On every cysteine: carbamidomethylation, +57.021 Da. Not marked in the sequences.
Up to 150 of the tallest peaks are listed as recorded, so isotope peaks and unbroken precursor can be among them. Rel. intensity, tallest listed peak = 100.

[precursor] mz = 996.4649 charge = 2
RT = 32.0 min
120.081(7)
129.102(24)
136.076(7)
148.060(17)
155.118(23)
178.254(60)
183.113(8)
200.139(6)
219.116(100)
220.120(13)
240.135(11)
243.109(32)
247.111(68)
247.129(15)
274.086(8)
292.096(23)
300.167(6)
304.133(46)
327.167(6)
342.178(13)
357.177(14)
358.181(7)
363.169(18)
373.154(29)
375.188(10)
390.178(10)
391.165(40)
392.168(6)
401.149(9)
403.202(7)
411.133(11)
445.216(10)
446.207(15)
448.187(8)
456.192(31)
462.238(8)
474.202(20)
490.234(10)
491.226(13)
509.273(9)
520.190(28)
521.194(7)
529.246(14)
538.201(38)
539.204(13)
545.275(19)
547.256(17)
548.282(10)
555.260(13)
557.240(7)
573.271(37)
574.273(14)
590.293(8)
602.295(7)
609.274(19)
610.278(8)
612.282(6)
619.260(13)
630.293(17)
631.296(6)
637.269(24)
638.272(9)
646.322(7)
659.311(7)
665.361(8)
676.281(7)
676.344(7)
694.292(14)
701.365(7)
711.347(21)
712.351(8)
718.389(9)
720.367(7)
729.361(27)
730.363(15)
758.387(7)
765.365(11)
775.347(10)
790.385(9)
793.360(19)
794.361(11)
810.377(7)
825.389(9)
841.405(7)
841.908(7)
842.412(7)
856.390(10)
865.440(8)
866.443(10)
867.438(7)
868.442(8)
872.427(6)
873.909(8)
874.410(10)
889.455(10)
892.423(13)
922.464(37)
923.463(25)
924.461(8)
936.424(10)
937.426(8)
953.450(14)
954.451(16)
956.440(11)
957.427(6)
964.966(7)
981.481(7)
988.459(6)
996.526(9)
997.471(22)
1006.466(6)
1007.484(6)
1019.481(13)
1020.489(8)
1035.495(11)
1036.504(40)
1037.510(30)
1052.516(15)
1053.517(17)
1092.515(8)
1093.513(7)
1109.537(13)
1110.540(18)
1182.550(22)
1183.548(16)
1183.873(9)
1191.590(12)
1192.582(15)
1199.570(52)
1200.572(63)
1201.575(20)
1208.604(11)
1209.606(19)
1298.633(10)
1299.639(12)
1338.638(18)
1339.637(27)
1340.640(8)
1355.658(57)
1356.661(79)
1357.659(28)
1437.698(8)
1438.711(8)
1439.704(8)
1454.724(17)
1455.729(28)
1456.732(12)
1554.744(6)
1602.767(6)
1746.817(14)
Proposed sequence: M[Oxidation]VGSM[Oxidation]VGVYNGKTFNQVE, 99%
Elemental formula: C85H134N22O29S2; Monoisotopic mass: 1990.9128 Da; From protein: Small ribosomal subunit protein uS19 (RPS15, P62841); Protein positions: 89-106
Marked peaks:
- 120.08: imm F
- 136.08: imm Y
- 148.06: y1+
- 183.11: b2-CH4SO+
- 219.12: a2+
- 220.12: a2+ iso1
- 240.14: b3-CH4SO+
- 243.11: int NQ
- 247.11: b2+
- 247.13: y2+
- 274.09: int GSM[Oxidation]-H2O
- 292.10: int GSM[Oxidation]
- 300.17: int NGK
- 304.13: b3+
- 327.17: b4-CH4SO+
- 342.18: int NQV
- 357.18: y3-H2O+
- 358.18: y3-H2O+ iso1
- 363.17: a4+
- 373.15: b4-H2O+
- 375.19: y3+
- 390.18: int FNQ
- 391.17: b4+
- 392.17: b4+ iso1
- 403.20: int M[Oxidation]VGV
- 474.20: b5-CH4SO+
- 491.23: int TFNQ
- 520.19: b5-H2O+
- 521.19: b5-H2O+ iso1
- 538.20: b5+
- 539.20: b5+ iso1
- 573.27: b6-CH4SO+
- 574.27: b6-CH4SO+ iso1
- 609.27: a6+
- 610.28: a6+ iso1
- 619.26: b6-H2O+
- 630.29: b7-CH4SO+
- 631.30: b7-CH4SO+ iso1
- 637.27: b6+
- 638.27: b6+ iso1
- 676.28: b7-H2O+
- 694.29: b7+
- 729.36: b8-CH4SO+
- 730.36: b8-CH4SO+ iso1
- 765.37: a8+
- 775.35: b8-H2O+
- 793.36: b8+
- 794.36: b8+ iso1
- 865.44: y7+
- 892.42: b9-CH4SO+
- 922.46: y8+
- 923.46: y8+ iso1
- 924.46: y8+ iso2
- 1006.47: b10-CH4SO+
- 1019.48: y9-NH3+
- 1020.49: y9-NH3+ iso1
- 1036.50: y9+
- 1037.51: y9+ iso1
- 1182.55: y10-NH3+
- 1183.55: y10-NH3+ iso1
- 1191.59: b12-CH4SO+
- 1199.57: y10+
- 1200.57: y10+ iso1
- 1201.58: y10+ iso2
- 1298.63: y11+
- 1299.64: y11+ iso1
- 1355.66: y12+
- 1356.66: y12+ iso1
- 1357.66: y12+ iso2
- 1437.70: y13-NH3+
- 1438.71: y13-NH3+ iso1
- 1439.70: b14-CH4SO+
- 1454.72: y13+
- 1455.73: y13+ iso1
- 1456.73: y13+ iso2

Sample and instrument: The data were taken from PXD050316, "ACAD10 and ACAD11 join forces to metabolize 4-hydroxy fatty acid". In terms of species, the sample is from Homo sapiens. The sample: material: cell lysate affinity pull-down; extract: anti-HA pull-down. Cleavage enzyme: Glu-C. Fragmentation: HCD; instrument: Orbitrap Fusion Lumos.